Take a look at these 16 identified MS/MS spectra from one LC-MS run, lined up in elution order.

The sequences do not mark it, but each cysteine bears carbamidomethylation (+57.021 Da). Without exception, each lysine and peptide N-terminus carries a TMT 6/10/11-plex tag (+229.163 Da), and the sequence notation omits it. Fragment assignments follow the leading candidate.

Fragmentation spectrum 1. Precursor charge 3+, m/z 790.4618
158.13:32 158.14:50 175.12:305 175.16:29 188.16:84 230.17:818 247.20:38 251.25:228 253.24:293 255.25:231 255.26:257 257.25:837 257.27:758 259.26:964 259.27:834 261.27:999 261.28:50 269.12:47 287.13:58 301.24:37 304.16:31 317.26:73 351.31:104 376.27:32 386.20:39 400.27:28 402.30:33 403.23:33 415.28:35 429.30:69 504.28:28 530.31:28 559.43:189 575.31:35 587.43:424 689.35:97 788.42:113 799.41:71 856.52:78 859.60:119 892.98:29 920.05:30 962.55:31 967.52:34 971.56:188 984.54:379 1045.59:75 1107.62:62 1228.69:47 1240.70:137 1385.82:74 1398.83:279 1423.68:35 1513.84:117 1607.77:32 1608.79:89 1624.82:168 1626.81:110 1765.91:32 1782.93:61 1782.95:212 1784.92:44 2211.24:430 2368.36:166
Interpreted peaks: y1 +R (175.12) | y2 +E (304.16) | y3 +V (403.23) | y4 +T (504.28) | y5 +A (575.31) | y6 +N (689.35) | y7 +V (788.42) | y9 +PV (984.54) | y11 +GK (1398.83) | y12 +D (1513.84) | y15 +PGD (1782.95) | b1 +K (587.43) | b4 +PGD (856.52) | b5 +D (971.56) | b7 +GK (1385.82) | y2-NH3 (287.13) | y3-NH3 (386.20) | y9-NH3 (967.52) | y15-NH3 (1765.91) | a1 (559.43) | DGK internal (530.31) | PGDDGK internal (799.41) | cleaved tag (230.17)
Likeliest peptide: KPGDDGKPVVNATVER 0.99

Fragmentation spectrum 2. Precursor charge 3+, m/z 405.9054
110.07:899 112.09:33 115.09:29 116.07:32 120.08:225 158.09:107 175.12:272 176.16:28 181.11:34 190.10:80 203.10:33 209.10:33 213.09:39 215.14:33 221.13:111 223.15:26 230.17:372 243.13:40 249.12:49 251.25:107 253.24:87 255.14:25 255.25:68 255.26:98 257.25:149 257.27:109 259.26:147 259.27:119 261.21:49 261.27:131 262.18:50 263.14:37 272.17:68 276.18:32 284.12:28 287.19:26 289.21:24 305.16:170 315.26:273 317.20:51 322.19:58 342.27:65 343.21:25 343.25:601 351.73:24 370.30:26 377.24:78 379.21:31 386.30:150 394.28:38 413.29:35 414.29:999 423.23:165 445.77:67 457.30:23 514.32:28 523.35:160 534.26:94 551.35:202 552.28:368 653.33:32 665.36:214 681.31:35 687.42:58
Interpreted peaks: y1 +R (175.12) | y2 +F (322.19) | y3 +T (423.23) | y4 +E (552.28) | y5 +I (665.36) | b1 +I (343.25) | b2 +A (414.29) | b3 +H (551.35) | b3^2 (276.18) | y1-NH3 (158.09) | y2-NH3 (305.16) | y4-H2O (534.26) | a1 (315.26) | a2 (386.30) | a3 (523.35) | AH-CO internal (181.11) | AH internal (209.10) | IE-CO internal (215.14) | TF-CO internal (221.13) | IE internal (243.13) | TF internal (249.12) | Imm-H (110.07) | Imm-R-NH3 (112.09) | Imm-F (120.08) | cleaved tag (230.17)
Likeliest peptide: IAHIETFR 0.99

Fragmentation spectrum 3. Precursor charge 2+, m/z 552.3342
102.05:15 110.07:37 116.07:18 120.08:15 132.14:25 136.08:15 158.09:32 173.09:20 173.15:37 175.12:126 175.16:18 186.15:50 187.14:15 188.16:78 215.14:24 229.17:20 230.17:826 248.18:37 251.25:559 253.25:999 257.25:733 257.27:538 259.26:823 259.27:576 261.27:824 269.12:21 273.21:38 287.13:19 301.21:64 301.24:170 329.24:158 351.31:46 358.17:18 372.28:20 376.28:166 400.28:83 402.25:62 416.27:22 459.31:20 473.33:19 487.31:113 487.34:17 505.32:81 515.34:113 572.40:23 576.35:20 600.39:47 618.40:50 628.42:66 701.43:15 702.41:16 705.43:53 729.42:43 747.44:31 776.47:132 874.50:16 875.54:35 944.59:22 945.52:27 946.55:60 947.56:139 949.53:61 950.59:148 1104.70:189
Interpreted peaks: y1 +R (175.12) | y6 (702.41) | b1 +A (301.21) | b2 +T (402.25) | b3 +L (515.34) | b4 +L (628.42) | y1-NH3 (158.09) | y2-NH3 (287.13) | y3-NH3 (358.17) | a1 (273.21) | a3 (487.34) | Imm-E (102.05) | cleaved tag (230.17)
Likeliest peptide: ATLLTAER 0.90

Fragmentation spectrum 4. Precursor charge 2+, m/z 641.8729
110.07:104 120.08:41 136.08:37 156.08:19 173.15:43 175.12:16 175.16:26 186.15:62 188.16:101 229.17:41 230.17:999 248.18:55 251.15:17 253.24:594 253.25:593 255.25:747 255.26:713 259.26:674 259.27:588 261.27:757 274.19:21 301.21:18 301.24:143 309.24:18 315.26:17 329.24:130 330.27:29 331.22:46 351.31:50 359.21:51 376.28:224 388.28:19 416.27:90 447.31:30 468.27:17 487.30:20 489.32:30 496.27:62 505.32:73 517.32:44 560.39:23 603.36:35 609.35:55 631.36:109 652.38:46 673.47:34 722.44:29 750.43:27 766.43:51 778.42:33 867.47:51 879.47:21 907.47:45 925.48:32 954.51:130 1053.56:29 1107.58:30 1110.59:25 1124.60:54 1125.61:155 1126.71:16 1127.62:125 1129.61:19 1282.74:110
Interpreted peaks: y1 +K (376.28) | y2 +E (505.32) | y3 +F (652.38) | y4 +N (766.43) | y5 +T (867.47) | y6 +S (954.51) | b1 +V (329.24) | b2 +S (416.27) | b3 +T (517.32) | b4 +N (631.36) | b5 +F (778.42) | b6 +E (907.47) | y2-H2O (487.30) | a1 (301.24) | a2 (388.28) | a3 (489.32) | a4 (603.36) | a5 (750.43) | a6 (879.47) | prec (1282.74) | Imm-F (120.08) | cleaved tag (230.17)
Likeliest peptide: VSTNFEK 0.90

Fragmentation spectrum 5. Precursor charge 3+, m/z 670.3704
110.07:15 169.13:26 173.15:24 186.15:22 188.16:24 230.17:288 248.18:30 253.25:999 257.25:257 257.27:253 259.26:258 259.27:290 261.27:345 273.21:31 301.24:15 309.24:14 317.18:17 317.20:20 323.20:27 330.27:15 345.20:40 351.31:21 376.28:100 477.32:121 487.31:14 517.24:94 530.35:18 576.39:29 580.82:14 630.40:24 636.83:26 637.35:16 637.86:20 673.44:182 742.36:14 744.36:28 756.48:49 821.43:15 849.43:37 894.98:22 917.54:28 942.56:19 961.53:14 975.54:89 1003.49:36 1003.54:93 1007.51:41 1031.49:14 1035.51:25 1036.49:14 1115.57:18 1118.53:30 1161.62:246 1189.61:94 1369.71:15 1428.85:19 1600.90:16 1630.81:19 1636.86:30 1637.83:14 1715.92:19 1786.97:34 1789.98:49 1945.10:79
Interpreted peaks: y1 +K (376.28) | y2 +T (477.32) | y3 +V (576.39) | y4 +P (673.44) | b1 +D (345.20) | b3 +GD (517.24) | b5 +KE (1003.54) | y5-CH4SO (756.48) | y6-CH4SO (942.56) | y10-CH4SO (1600.90) | b8-CH4SO (1369.71) | a1 (317.20) | cleaved tag (230.17)
Likeliest peptide: DGDKEWM[+15.9949]PVTK 0.99

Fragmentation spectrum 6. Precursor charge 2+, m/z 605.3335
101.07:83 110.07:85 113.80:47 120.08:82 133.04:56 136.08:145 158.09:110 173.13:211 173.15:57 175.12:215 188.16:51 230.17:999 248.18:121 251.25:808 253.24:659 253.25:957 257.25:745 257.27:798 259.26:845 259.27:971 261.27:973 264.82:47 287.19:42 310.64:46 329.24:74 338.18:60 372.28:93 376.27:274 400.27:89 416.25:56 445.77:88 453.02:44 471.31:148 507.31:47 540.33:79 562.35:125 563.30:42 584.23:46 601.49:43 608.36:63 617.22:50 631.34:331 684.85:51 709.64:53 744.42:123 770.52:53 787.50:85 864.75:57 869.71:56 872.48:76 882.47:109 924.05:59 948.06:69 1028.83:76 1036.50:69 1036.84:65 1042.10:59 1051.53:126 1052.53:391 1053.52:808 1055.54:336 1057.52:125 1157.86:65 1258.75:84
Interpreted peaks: y1 +R (175.12) | y2 +Y (338.18) | b1 +G (287.19) | b2 +I (400.27) | b3 +A (471.31) | b4 +C (631.34) | b5 +L (744.42) | b6 +Q (872.48) | y1-NH3 (158.09) | a2 (372.28) | Imm-Q (101.07) | Imm-C(cam) (133.04) | Imm-Y (136.08) | cleaved tag (230.17)
Likeliest peptide: GIACLQYR 0.90

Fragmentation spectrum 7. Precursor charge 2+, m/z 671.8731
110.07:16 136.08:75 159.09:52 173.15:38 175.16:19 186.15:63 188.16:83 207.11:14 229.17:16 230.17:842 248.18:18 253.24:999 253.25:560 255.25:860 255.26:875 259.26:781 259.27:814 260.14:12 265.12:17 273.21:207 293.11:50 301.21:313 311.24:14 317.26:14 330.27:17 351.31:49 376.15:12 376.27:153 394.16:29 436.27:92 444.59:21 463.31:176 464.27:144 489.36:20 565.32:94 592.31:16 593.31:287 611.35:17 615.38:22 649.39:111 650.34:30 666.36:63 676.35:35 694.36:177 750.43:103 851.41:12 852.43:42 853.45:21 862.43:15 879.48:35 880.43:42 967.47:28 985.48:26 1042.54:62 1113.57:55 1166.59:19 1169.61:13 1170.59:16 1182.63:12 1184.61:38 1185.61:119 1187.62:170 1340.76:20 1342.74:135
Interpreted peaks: y1 +K (376.27) | y2 +S (463.31) | y3 +W (649.39) | y4 +T (750.43) | y5 +E (879.48) | y6 +Y (1042.54) | b1 +A (301.21) | b2 +Y (464.27) | b3 +E (593.31) | b4 +T (694.36) | b6 +WS (967.47) | b4-H2O (676.35) | b5-H2O (862.43) | a1 (273.21) | a2 (436.27) | a3 (565.32) | a4 (666.36) | prec (1342.74) | YET-H2O internal (376.15) | YET internal (394.16) | Imm-Y (136.08) | Imm-W (159.09) | cleaved tag (230.17)
Likeliest peptide: AYETWSK 0.99

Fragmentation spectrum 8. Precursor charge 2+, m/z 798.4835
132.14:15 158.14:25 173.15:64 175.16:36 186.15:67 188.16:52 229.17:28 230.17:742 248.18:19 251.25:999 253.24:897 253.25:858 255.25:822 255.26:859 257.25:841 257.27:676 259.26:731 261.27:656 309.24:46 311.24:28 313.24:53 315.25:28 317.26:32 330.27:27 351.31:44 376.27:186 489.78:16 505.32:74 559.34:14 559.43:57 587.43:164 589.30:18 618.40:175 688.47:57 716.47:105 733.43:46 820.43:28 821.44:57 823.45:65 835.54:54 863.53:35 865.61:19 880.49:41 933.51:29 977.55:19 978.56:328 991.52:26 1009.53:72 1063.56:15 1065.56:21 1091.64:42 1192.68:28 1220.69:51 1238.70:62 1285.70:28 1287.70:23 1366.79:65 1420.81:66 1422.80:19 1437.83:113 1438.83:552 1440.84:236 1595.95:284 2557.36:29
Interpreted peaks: y1 +K (376.27) | y2 +E (505.32) | y3 +L (618.40) | y4 +D (733.43) | y5 +F (880.49) | y6 +E (1009.53) | b1 +K (587.43) | b2 +E (716.47) | b3 +F (863.53) | b4 +D (978.56) | b4^2 (489.78) | b5 +L (1091.64) | b6 +E (1220.69) | y6-H2O (991.52) | a1 (559.43) | a2 (688.47) | a3 (835.54) | prec (1595.95) | cleaved tag (230.17)
Likeliest peptide: KEFDLEK 0.90

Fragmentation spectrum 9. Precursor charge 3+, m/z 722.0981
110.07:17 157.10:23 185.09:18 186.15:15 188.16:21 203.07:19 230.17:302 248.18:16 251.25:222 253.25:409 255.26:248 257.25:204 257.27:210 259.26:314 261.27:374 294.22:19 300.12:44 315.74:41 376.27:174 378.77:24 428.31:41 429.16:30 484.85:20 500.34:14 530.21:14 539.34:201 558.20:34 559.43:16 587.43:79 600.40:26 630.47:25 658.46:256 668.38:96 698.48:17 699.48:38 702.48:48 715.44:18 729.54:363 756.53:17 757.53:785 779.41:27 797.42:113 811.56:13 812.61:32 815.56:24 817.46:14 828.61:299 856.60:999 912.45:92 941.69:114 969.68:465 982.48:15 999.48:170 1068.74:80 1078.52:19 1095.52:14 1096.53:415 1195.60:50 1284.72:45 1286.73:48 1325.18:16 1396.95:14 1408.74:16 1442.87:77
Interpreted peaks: y1 +K (376.27) | y2 +Y (539.34) | y3 +E (668.38) | y4 +E (797.42) | y5 +D (912.45) | y6 +S (999.48) | y7 +P (1096.53) | y8 +V (1195.60) | b1 +K (587.43) | b1^2 (294.22) | b2 +A (658.46) | b3 +V (757.53) | b4 +V (856.60) | b5 +I (969.68) | b6 +V (1068.74) | y4-H2O (779.41) | y7-H2O (1078.52) | a1 (559.43) | a2 (630.47) | a3 (729.54) | a4 (828.61) | a5 (941.69) | PS-CO internal (157.10) | PS internal (185.09) | SD internal (203.07) | PSD internal (300.12) | PSDE internal (429.16) | PSDEE internal (558.20) | cleaved tag (230.17)
Likeliest peptide: KAVVIVPSDEEYK 0.99

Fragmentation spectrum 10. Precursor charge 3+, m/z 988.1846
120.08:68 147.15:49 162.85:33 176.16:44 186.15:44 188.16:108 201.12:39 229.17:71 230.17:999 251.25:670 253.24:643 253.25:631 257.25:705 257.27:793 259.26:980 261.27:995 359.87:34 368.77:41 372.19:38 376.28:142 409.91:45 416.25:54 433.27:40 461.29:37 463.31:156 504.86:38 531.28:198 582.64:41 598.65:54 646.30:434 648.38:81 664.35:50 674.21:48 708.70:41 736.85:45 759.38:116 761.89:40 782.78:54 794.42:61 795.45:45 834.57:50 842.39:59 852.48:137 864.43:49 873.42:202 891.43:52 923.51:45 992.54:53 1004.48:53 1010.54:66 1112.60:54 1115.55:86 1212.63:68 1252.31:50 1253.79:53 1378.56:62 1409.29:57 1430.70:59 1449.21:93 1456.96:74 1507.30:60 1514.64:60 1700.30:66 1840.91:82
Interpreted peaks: y1 +K (376.28) | y2 +S (463.31) | y4 +GQ (648.38) | y5 +F (795.45) | y6 +G (852.48) | y7 +A (923.51) | y8 +S (1010.54) | y10 +TT (1212.63) | b1 +W (416.25) | b2 +D (531.28) | b3 +D (646.30) | b4 +I (759.38) | b5 +N (873.42) | b7 +LE (1115.55) | b9^2 +KD (794.42) | y8-H2O (992.54) | Imm-F (120.08) | cleaved tag (230.17)
Likeliest peptide: WDDINLEKDYTTSAGFGQSK 0.99

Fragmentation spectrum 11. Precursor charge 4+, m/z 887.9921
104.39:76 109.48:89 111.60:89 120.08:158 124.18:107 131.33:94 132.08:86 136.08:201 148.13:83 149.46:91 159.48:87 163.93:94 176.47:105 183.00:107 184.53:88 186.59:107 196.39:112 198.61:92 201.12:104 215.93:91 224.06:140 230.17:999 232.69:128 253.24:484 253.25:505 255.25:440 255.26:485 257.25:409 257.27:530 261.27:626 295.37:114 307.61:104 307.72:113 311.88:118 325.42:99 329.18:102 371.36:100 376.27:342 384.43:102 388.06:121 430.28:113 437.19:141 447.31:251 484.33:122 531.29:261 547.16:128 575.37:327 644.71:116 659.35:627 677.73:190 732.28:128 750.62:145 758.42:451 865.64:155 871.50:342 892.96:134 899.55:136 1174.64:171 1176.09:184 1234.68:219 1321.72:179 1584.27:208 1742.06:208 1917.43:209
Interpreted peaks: y1 +K (376.27) | y2 +A (447.31) | y3 +Q (575.37) | b3 +ATE (531.29) | b4 +Q (659.35) | b5 +V (758.42) | b6 +L (871.50) | b9 +VTY (1234.68) | b10 +S (1321.72) | y2-NH3 (430.28) | Imm-Y (136.08) | cleaved tag (230.17)
Likeliest peptide: ATEQVLVTYSDQKPPIMSIEDGIQAK 0.90

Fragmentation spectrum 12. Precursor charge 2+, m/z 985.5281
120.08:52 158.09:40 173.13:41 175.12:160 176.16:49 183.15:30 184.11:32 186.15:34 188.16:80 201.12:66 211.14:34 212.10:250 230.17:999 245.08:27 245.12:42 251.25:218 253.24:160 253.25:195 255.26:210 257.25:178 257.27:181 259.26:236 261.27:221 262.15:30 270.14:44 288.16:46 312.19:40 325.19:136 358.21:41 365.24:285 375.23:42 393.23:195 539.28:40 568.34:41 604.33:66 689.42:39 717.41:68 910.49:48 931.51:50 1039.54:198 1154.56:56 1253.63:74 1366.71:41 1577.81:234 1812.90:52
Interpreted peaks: y1 +R (175.12) | y2 +S (262.15) | y3 +L (375.23) | y8 (910.49) | y9 +E (1039.54) | y10 +D (1154.56) | y11 +V (1253.63) | y12 +I (1366.71) | y14 +PN (1577.81) | b1 +Y (393.23) | b3 +PN (604.33) | b4 +I (717.41) | b6 +VD (931.51) | y1-NH3 (158.09) | y2-NH3 (245.12) | y3-NH3 (358.21) | a1 (365.24) | a4 (689.42) | PNI internal (325.19) | PNIVD internal (539.28) | Imm-F (120.08) | cleaved tag (230.17)
Likeliest peptide: YPNIVDETTFSVLSR 0.99

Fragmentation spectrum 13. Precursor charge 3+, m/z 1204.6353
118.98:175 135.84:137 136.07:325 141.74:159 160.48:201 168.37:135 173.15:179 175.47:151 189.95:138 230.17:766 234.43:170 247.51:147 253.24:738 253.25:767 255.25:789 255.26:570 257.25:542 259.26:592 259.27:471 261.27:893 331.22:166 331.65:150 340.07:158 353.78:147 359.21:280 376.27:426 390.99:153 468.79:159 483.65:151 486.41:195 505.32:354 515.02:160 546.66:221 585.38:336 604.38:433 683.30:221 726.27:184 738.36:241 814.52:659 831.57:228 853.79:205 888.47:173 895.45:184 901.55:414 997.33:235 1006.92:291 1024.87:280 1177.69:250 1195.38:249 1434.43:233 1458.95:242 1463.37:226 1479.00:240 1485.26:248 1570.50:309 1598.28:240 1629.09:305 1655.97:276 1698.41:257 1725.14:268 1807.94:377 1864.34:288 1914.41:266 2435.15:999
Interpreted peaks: y1 +K (376.27) | y2 +E (505.32) | y3 +V (604.38) | y5 +PI (814.52) | y6 +S (901.55) | y8 +YL (1177.69) | b1 +E (359.21) | b3 +IL (585.38) | b16 (2435.15) | a1 (331.22) | Imm-Y (136.07) | cleaved tag (230.17)
Likeliest peptide: EILPKEEWTNYDEDVDYLSPIVEK 0.90

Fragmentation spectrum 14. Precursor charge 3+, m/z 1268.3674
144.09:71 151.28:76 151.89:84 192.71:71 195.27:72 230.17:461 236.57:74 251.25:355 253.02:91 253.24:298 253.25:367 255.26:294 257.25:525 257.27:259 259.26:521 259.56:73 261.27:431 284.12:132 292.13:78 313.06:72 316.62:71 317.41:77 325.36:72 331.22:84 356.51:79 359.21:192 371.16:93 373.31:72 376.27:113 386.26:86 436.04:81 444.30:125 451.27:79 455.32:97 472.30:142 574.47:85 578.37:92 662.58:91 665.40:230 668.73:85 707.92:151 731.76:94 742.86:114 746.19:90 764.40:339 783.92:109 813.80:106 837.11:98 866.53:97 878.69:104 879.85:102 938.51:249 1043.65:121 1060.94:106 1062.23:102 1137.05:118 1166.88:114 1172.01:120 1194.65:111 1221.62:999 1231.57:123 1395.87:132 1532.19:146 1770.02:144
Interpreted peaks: y1 +K (376.27) | y3 +TT (578.37) | y4 +S (665.40) | y6 +SW (938.51) | y9 +PAD (1221.62) | b1 +E (359.21) | b2 +I (472.30) | b4 +YE (764.40) | b8^2 (707.92) | a1 (331.22) | a2 (444.30) | PAD internal (284.12) | PADS internal (371.16) | cleaved tag (230.17)
Likeliest peptide: EIYEPKPVLLSVEGIDEVIPADSWSTTK 0.90

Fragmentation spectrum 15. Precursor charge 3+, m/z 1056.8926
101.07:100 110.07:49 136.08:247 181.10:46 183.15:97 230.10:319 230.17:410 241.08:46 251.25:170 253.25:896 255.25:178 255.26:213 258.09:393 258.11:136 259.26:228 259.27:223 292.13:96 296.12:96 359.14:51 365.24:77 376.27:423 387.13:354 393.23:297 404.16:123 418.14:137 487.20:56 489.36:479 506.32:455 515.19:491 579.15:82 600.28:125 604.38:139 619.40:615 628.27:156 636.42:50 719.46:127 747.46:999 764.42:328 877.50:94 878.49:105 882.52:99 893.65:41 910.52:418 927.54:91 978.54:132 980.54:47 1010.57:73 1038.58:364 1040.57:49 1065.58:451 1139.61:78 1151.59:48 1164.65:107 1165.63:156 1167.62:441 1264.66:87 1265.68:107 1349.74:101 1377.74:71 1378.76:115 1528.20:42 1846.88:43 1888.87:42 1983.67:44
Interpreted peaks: y1 +K (376.27) | y2 +I (489.36) | y3 +D (604.38) | y4 +C (764.42) | y5 +L (877.50) | y6 +T (978.54) | y7 +S (1065.58) | y8 +V (1164.65) | b1 +Y (393.23) | b2 +L (506.32) | b3 +L (619.40) | b4 +Q (747.46) | b5 +Y (910.52) | b6 +Q (1038.58) | b7 +E (1167.62) | a1 (365.24) | a4 (719.46) | a5 (882.52) | PC-CO internal (230.10) | PC internal (258.09) | QE internal (258.11) | QY internal (292.13) | PCE internal (387.13) | CEQ internal (418.14) | PCEQ internal (515.19) | PCEQL internal (628.27) | Imm-Q (101.07) | Imm-Y (136.08) | cleaved tag (230.17)
Likeliest peptide: YLLQYQEPIPCEQLVSTLCDIK 0.99

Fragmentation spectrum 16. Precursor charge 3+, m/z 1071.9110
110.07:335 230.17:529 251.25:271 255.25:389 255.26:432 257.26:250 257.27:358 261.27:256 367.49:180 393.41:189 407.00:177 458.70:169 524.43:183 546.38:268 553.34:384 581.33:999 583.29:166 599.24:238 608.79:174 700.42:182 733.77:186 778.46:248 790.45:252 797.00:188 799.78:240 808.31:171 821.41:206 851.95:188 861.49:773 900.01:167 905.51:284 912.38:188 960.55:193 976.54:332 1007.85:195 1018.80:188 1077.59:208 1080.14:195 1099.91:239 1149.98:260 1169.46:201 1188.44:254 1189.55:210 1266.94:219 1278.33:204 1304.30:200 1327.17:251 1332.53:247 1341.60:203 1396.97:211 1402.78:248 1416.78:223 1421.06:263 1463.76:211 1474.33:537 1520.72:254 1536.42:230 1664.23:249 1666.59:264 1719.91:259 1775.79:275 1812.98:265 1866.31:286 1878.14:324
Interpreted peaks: y3 +LGK (546.38) | y5 +ED (790.45) | y6 +A (861.49) | y7 +V (960.55) | b3 +FGF (581.33) | b7 (905.51) | b8 +A (976.54) | b9 +T (1077.59) | a3 (553.34) | Imm-H (110.07) | cleaved tag (230.17)
Likeliest peptide: FGFPVGAATLADEVGVDVAAHVAEDLGK 0.90

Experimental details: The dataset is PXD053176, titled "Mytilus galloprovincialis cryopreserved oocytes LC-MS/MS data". The sample was obtained from Mytilus galloprovincialis. Sample conditions: material: oocytes; multiplexed conditions: seawater control, DMSO 1.5 M, ethylene glycol 1.5 M, each cryoprotectant with flash freezing or monitored slow freezing; fraction: 5. The protease here was trypsin. Data acquired on LTQ Orbitrap Elite.